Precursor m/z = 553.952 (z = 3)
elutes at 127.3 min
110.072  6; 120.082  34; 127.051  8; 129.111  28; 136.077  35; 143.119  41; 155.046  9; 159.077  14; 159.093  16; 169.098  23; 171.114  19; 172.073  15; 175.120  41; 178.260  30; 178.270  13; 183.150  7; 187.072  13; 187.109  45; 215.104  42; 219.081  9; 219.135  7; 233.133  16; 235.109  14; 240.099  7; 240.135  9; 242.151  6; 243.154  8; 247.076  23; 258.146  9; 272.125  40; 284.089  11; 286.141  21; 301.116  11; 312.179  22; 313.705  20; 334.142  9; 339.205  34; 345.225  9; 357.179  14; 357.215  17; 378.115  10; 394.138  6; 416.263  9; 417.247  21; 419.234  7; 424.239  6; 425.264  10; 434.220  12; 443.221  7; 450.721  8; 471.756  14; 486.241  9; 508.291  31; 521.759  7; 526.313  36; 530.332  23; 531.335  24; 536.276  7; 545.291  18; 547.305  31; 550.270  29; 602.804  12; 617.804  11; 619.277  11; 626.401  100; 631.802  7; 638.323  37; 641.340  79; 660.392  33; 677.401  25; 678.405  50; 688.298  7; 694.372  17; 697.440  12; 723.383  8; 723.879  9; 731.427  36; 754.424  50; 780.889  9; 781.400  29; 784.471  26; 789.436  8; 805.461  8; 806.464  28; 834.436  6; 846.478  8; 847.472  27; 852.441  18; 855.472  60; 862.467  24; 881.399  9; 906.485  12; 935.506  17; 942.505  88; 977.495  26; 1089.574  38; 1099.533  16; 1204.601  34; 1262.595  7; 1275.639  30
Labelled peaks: y(1) +R (175.120), y(2) +H (312.179), y(3) +L (425.264), y(4) +T (526.313), y(5) +D (641.340), y(6) +I (754.424), y(7) +T (855.472), y(8) +S (942.505), y(8) 2+ (471.756), y(9) +F (1089.574), y(9) 2+ (545.291), y(10) +D (1204.601), y(10) 2+ (602.804), y(11) +A (1275.639), y(11) 2+ (638.323), y(13) 2+ +GI (723.383), y(14) 2+ +D (780.889), b(2) +VD (215.104), b(3) +G (272.125), y(7)-H2O 2+ (419.234), a(2) (187.109), int GIA (242.151), int DGI (286.141), int ADF (334.142), int DGIA (357.179), imm. H (110.072), imm. F (120.082), y(13) 2+ 13C (723.879)
Hits:
- VDGIADFSTIDTLHR (confidence 0.99)
Elemental formula: C72H114N20O25
Theoretical neutral mass: 1658.8264 Da
Matched intensity: 39%
Bonds covered: 14 of 14
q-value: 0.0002
Source protein: N-acetylmuramoyl-L-alanine amidase (RHE_CH02860, Q2K6A8)
Protein's organism: Rhizobium etli
Observed mass: 1658.834 Da
Order not fixed by the main ion series: none

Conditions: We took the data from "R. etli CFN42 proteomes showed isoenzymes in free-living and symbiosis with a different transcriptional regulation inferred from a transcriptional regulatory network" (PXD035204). Species of origin: Rhizobium etli CFN 42. The sample: strain: CFN42; material: bacteroids from root nodules; setting: symbiosis with Phaseolus vulgaris; time: 18 days post-inoculation. Protease used: trypsin. Instrument: LTQ; fragmentation: HCD.